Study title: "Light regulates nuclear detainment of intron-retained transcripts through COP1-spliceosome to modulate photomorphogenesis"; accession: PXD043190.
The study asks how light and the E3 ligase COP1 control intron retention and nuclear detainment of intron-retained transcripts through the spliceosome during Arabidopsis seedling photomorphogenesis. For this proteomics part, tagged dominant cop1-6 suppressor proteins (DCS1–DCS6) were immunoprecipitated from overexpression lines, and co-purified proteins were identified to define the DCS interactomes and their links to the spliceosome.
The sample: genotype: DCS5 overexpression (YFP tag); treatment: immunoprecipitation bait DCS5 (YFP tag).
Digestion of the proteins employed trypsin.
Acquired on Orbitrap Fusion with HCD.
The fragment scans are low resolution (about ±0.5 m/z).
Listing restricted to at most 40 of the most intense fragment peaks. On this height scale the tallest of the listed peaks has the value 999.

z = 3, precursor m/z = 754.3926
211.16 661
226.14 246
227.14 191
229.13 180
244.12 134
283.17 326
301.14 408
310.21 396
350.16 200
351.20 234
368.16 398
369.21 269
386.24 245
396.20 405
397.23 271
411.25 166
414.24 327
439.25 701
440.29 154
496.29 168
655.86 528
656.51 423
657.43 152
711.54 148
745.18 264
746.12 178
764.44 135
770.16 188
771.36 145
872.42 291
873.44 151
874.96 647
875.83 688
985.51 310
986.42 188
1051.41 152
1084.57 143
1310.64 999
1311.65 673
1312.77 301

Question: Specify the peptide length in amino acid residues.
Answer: 21 residues in total.

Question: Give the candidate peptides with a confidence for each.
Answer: ENGLVPIVEPEVLTDGSHDIK (99%)

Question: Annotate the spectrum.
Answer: y7 (771.36) | y8 (872.42) | y9 (985.51) | y10 (1084.57) | y12 (1310.64) | y12^2 (655.86) | y14^2 (770.16) | y16^2 (874.96) | b2 (244.12) | b3 (301.14) | b4 (414.24) | b17^2 (875.83) | b2-H2O (226.14) | b3-H2O (283.17) | b4-H2O (396.20) | b5-NH3 (496.29) | a4 or y7^2 (386.24) | y13-H2O^2 or y20^3 (711.54) | y8 13C (873.44) | y9 13C (986.42) | y12 13C (1311.65)

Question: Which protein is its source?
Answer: Fructose-bisphosphate aldolase 5, cytosolic (FBA5, O65581), residues 175 to 195.

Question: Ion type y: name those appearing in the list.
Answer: y7, y8, y9, y10, y12, y14 and y16.

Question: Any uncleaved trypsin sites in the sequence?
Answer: Zero.

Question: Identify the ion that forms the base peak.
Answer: m/z 1310.64 = y12; the last 12 residues (PEVLTDGSHDIK), charge 1+.